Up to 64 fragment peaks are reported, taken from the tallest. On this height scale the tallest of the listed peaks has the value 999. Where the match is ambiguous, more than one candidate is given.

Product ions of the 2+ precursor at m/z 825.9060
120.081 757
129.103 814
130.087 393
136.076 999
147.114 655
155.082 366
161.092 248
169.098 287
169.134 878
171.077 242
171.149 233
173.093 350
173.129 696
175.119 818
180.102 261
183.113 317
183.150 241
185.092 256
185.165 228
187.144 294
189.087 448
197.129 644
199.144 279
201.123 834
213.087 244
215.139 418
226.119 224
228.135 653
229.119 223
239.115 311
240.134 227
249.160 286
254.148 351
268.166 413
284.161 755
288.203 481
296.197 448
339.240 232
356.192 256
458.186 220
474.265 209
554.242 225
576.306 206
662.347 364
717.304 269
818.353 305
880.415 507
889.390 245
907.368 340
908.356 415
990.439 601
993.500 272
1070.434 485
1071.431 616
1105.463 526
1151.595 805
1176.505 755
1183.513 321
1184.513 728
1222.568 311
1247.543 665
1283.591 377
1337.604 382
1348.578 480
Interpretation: LSIDNDIW(+31.99)STNNVK
Probability correct: 0.90
Not ruled out: none
Monoisotopic mass: 1649.7897 Da
Mass error: +4.7 ppm
Cleavages seen: 8 of 13
Source protein: MICOS complex subunit MIC13 (CELE_W04C9.2, Q9TZE0)
Position in protein: 23-36
Precursor neutral mass: 1649.797 Da
Stretches of unproven order: L1-S2, N5-D6, S9-T10, N11-V13
Marked peaks:
y1-H2O: 129.103
y1-NH3: 130.087
y1: 147.114
a2: 173.129
b2-H2O: 183.113
b2: 201.123
b3-H2O: 296.197
y4: 474.265
y6: 662.347
y7: 880.415
y8: 993.500
y10: 1222.568
y11: 1337.604

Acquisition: The study covers Caenorhabditis elegans and Homo sapiens. Proteolysis: trypsin. Measured on Q Exactive HF (HCD).